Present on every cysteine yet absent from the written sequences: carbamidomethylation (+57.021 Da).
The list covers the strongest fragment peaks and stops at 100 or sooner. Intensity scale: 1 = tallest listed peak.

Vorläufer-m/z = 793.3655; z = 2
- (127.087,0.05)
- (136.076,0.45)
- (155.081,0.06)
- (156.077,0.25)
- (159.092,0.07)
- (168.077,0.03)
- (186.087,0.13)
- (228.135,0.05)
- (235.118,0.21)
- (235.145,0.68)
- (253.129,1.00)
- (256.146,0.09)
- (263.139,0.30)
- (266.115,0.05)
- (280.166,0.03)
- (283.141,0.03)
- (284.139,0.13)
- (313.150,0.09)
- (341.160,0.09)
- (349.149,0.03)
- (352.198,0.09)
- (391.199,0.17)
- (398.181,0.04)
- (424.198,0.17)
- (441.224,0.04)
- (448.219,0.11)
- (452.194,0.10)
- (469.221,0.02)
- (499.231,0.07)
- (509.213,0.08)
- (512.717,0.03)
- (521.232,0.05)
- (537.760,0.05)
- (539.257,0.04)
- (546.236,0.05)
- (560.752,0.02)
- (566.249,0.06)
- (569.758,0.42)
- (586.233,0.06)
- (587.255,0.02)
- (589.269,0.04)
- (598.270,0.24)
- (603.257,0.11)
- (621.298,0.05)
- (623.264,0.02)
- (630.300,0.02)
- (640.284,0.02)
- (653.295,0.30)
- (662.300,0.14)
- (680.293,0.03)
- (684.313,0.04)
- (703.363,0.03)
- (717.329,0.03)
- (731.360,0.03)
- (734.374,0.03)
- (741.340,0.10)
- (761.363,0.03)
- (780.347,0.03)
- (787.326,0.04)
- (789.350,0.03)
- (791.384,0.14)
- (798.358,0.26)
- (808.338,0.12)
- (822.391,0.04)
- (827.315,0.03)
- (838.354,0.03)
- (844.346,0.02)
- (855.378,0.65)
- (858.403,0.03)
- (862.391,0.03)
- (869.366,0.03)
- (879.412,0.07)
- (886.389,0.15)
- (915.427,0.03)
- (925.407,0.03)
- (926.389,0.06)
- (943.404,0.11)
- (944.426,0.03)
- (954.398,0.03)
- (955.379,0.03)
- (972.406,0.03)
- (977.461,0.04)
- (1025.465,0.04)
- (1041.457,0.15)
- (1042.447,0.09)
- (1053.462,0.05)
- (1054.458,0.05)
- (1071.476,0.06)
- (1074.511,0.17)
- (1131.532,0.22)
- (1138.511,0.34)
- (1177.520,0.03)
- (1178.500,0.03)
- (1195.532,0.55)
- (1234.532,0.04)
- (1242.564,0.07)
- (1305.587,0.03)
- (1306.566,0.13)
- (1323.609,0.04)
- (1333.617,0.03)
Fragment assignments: 156.077 [y1 +H] | 253.129 [y2 +P] | 352.198 [y3 +V] | 499.231 [y4 +M(+15.99)] | 684.313 [y6 +NA] | 741.340 [y7 +G] | 798.358 [y8 +G] | 855.378 [y9 +G] | 1041.457 [y10 +W] | 521.232 [y10++] | 1138.511 [y11 +P] | 569.758 [y11++] | 1195.532 [y12 +G] | 598.270 [y12++] | 662.300 [y13++ +Q] | 263.139 [b2 +YV] | 391.199 [b3 +Q] | 448.219 [b4 +G] | 1234.532 [b12] | 235.118 [y2-H2O] | 791.384 [y9-CH4SO] | 838.354 [y9-NH3] | 977.461 [y10-CH4SO] | 512.717 [y10-NH3++] | 1074.511 [y11-CH4SO] | 537.760 [y11-CH4SO++] | 1131.532 [y12-CH4SO] | 1178.500 [y12-NH3] | 1306.566 [y13-NH3] | 630.300 [y13-CH4SO++] | 235.145 [a2] | 761.363 [p-CH4SO++] | 127.087 [GP-CO internal] | 155.081 [GP internal] | 186.087 [QG internal] | 228.135 [VQ internal] | 256.146 [PW-CO internal] | 283.141 [QGP internal] | 284.139 [PW internal] | 341.160 [GPW internal] | 398.181 [GPWG internal] | 469.221 [QGPW internal] | 136.076 [Y immonium] | 159.092 [W immonium]
Best hit: YVQGPWGGGNAM(+15.99)VPH, 0.99
PTMs: oxidation on M12
Formula: C71H100N20O20S
Error: +1.3 ppm
Explained intensity: 73%
Bonds covered: 12 of 14
Cleavage: one end was not made by the enzyme

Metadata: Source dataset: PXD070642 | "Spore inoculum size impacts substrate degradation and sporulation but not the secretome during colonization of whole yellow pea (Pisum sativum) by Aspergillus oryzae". Species listed for the study: Lathyrus oleraceus and Aspergillus oryzae RIB40. Recorded for this sample: material: aqueous extract of colonized pea; time: 7 days; medium: whole yellow pea (solid-state fermentation). The digest was prepared with trypsin. What were the spectra measured on? Orbitrap Exploris 480.